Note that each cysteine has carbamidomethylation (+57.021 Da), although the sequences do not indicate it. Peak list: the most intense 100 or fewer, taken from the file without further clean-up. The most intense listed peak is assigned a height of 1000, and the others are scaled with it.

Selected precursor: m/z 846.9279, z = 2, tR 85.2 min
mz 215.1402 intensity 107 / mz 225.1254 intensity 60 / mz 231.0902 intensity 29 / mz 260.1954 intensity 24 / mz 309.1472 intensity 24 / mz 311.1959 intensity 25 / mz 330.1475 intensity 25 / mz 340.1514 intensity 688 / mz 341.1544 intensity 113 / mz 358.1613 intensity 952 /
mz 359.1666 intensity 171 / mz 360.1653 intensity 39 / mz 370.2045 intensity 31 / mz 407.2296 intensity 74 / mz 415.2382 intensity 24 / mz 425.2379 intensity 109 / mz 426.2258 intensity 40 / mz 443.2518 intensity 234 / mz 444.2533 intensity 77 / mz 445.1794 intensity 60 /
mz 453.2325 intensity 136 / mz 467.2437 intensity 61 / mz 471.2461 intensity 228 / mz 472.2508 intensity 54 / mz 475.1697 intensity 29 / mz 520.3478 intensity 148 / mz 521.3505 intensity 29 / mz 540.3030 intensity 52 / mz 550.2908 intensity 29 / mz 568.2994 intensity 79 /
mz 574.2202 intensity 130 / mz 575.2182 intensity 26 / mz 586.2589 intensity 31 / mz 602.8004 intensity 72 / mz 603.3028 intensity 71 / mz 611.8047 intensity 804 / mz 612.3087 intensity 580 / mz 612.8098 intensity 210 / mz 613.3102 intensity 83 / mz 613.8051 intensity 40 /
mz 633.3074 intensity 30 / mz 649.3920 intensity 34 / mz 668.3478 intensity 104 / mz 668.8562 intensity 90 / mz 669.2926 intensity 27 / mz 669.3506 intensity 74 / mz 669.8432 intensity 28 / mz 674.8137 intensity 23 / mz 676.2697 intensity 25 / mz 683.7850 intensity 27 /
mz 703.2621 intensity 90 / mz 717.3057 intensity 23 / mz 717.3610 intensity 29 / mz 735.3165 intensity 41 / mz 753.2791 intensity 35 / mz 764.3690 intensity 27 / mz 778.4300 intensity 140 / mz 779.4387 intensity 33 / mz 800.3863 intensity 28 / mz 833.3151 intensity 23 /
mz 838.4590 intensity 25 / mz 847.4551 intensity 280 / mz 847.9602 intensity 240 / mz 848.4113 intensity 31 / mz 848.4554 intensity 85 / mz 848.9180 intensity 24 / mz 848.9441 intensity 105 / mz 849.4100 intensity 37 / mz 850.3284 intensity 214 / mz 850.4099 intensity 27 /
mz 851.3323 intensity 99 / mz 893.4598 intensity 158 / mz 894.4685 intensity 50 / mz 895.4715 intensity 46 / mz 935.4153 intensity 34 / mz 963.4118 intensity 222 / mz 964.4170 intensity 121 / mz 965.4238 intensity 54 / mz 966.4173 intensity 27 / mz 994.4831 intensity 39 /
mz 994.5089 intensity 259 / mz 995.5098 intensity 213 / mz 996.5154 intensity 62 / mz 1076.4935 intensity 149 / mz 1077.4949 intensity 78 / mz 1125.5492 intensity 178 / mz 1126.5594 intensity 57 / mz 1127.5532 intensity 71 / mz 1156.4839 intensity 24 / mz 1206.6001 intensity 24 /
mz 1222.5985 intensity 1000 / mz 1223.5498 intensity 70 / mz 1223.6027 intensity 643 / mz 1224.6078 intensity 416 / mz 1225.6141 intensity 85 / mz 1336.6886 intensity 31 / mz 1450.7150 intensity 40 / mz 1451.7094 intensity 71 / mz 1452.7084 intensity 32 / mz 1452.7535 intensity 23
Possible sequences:
1) ELN[Deamidated]LPMTDEEFLIK (99%)
PTMs: deamidation on N3
Error: +5.0 ppm
Bonds covered: 10 of 13
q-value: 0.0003
Order taken from the database: E1-L2, F11-L12, I13-K14
Marked peaks:
215.1402  a2
225.1254  b2-H2O
260.1954  y2
330.1475  int(PMT)
340.1514  b3-H2O
341.1544  b3-H2O isotope
358.1613  b3
359.1666  b3 isotope
443.2518  a4
444.2533  a4 isotope
453.2325  b4-H2O
471.2461  b4
472.2508  b4 isotope
475.1697  int(TDEE)
520.3478  y4
521.3505  y4 isotope
540.3030  a5
550.2908  b5-H2O
568.2994  b5
574.2202  int(PMTDE)
575.2182  int(PMTDE) isotope
602.8004  y10-H2O++
603.3028  y10-H2O++ isotope
611.8047  y10++
612.3087  y10++ isotope
612.8098  y10++ 2nd isotope
613.3102  y10++ 3rd isotope
649.3920  y5
668.3478  y11++
703.2621  int(PMTDEE)
778.4300  y6
779.4387  y6 isotope
800.3863  b7
893.4598  y7
894.4685  y7 isotope
895.4715  y7 2nd isotope
994.5089  y8
995.5098  y8 isotope
996.5154  y8 2nd isotope
1125.5492  y9
1126.5594  y9 isotope
1127.5532  y9 2nd isotope
1156.4839  b10-NH3
1222.5985  y10
1223.6027  y10 isotope
1224.6078  y10 2nd isotope
1225.6141  y10 3rd isotope
1450.7150  y12

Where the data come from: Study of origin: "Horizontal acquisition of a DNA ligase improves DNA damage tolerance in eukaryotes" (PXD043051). Species: Adineta vaga. Recorded for this sample: material: whole animal soluble protein extract. Proteins were subjected to digestion with trypsin. For these measurements the instrument was timsTOF Pro.